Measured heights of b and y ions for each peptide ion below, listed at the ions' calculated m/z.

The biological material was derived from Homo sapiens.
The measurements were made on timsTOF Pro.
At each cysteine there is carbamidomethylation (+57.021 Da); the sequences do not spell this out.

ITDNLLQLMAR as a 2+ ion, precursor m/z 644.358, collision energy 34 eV
444.209	687	b4
490.281	774	y4
618.339	999	y5
731.423	806	y6
844.507	107	y7
958.550	741	y8
1073.577	784	y9
1174.625	623	y10

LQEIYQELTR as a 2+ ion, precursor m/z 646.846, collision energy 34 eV
389.251	546	y3
518.293	672	y4
646.352	999	y5
647.340	604	b5
809.415	663	y6
922.499	991	y7
1051.542	621	y8
1179.600	420	y9

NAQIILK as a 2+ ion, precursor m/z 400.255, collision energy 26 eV
260.197	424	y2
314.146	748	b3
373.281	392	y3
427.230	648	b4
486.365	461	y4
540.314	242	b5
614.424	999	y5
685.461	370	y6

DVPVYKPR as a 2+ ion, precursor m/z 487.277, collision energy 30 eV
272.172	439	y2
312.155	286	b3
400.267	450	y3
563.330	609	y4
662.398	361	y5
759.451	999	y6
799.435	196	b7

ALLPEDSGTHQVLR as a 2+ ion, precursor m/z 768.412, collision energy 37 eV
288.203	529	y2
387.271	816	y3
515.330	823	y4
639.335	646	b6
652.389	444	y5
753.437	444	y6
810.458	600	y7
897.490	999	y8
1012.517	836	y9
1238.612	633	y11
1248.622	59	b12

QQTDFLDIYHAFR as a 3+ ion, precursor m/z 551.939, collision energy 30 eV
265.645	855	y4++
322.187	999	y2
393.224	416	y3
403.719	577	y6++
461.233	261	y7++
517.775	733	y8++
530.283	888	y4
591.309	633	y9++
693.347	377	y5
699.346	527	y11++
733.352	105	b6
806.431	416	y6
921.458	733	y7
1034.542	527	y8

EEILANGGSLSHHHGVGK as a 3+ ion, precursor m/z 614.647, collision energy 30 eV
372.177	489	b3
429.720	890	y8++
497.283	591	y5
558.289	912	y11++
586.800	707	y12++
634.342	510	y6
643.821	722	y13++
679.340	999	y14++
727.362	656	b7
735.882	787	y15++
771.401	394	y7
792.424	882	y16++
858.433	321	y8
1357.672	387	y14

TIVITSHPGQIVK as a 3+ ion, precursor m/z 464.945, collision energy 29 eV
359.265	272	y3
433.248	289	y8++
483.772	187	y9++
540.314	399	y10++
589.848	543	y11++
615.371	207	b6
641.398	999	y6
646.390	190	y12++
778.457	323	y7
966.537	357	y9
1079.621	294	y10

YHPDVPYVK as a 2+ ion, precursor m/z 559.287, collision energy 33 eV
301.130	657	b2
409.245	436	y3
506.297	630	y4
605.366	999	y5
612.278	543	b5
709.330	503	b6
817.445	577	y7
872.394	456	b7

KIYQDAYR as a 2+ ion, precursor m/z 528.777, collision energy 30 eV
409.219	692	y3
524.246	653	y4
652.305	707	y5
719.372	676	b6
815.368	999	y6
882.436	615	b7
928.452	599	y7

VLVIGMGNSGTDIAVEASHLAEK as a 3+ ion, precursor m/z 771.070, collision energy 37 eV
213.160	999	b2
312.228	622	b3
347.193	279	y3
425.312	396	b4
597.336	302	y5
613.374	354	b6
684.367	317	y6
692.359	449	y13++
755.405	498	y7
764.386	162	y15++
849.918	449	y17++
884.447	456	y8
915.439	407	y18++
943.949	358	y19++
983.516	366	y9
1000.491	652	y20++
1050.026	441	y21++
1054.553	501	y10
1282.664	573	y12
1440.733	132	y14
1527.765	211	y15

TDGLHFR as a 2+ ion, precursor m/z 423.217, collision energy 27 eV
274.103	119	b3
322.187	273	y2
459.246	999	y3
524.246	78	b5
572.330	96	y4
629.352	403	y5
744.379	593	y6

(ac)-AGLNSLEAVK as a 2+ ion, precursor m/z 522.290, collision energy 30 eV
246.181	187	y2
284.160	162	b3
317.218	167	y3
446.261	258	y4
485.235	171	b5
559.345	205	y5
646.377	637	y6
727.362	128	b7
760.420	999	y7
873.504	134	y8
930.525	124	y9